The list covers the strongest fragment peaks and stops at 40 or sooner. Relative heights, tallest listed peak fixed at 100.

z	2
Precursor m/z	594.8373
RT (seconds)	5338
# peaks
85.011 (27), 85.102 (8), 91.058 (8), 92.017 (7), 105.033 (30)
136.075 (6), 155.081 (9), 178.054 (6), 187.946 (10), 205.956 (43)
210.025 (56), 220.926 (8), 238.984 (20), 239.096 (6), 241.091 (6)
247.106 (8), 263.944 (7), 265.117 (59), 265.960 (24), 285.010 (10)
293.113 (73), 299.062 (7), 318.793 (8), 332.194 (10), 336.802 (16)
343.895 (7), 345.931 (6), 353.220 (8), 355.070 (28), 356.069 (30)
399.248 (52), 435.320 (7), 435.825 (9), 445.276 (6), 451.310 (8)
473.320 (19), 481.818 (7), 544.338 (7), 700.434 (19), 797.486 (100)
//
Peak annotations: 332.194 [y3], 445.276 [y4], 700.434 [y7], 797.486 [y8], 399.248 [y8^2], 293.113 [b2], 265.117 [a2], 155.081 [int. PG], 353.220 [int. VPGV], 136.075 [Y immonium]
Peptide: EYVPGVVLNAK
Confidence in the match: 99%
Modified residues: none
Elemental formula: C55H89N13O16
Precursor error: +4.2 ppm
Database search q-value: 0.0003
Observed mass: 1187.660 Da
Residues whose order the peaks leave open: E1-Y2, G5-V7, N9-K11

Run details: The study's record names Leishmania tarentolae and Trypanosoma cruzi strain CL Brener. The sample was digested using trypsin. Tandem mass spectra were obtained on Q Exactive.